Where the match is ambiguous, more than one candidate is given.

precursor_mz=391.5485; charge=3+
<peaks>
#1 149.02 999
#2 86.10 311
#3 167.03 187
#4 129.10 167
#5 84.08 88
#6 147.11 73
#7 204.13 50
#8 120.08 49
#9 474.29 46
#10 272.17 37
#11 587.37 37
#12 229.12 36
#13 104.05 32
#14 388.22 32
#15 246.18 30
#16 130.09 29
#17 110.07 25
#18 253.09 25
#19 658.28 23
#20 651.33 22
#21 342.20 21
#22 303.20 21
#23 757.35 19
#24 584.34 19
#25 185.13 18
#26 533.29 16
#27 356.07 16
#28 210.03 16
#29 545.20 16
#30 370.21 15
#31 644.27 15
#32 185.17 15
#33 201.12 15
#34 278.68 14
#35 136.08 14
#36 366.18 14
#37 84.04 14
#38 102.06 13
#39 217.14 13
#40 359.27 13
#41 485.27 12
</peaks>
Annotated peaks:
| m/z | ion |
|---|---|
| 84.04 | immonium E-H2O |
| 84.08 | immonium K-NH3 |
| 86.10 | immonium L/I |
| 102.06 | immonium E |
| 110.07 | immonium H |
| 136.08 | immonium Y |
| 201.12 | a2 |
| 204.13 | y2 |
| 229.12 | b2 |
| 303.20 | y3 |
| 342.20 | internal EVL |
| 366.18 | b3 |
| 545.20 | internal DHYE |
| 658.28 | b5 |
| 757.35 | b6 |
Rank 1: IDHYEVLVKG
Confidence: 99%
Modifications: none
Monoisotopic mass: 1171.6237 Da
Error: -0.0 ppm
Matched intensity: 26%
Backbone bonds with an ion: 6 of 9
Species: Drosophila melanogaster
Neutral mass: 1171.624 Da
Order not fixed by the main ion series: I1-D2, Y4-E5, K9-G10

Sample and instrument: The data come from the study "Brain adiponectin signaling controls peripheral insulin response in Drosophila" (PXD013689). The sample comes from Drosophila melanogaster. Anti-Myc µMACS immunoprecipitation from whole larval lysate, SDS elution, trypsin digestion, nanoLC-MS/MS on EASY-nLC 1000 with Q Exactive Plus; Mascot/Proline identification, spectral-count quantification with an edgeR negative-binomial test. Sample details: material: whole larvae lysate; extract: anti-Myc immunoprecipitation. The proteins underwent trypsin digestion.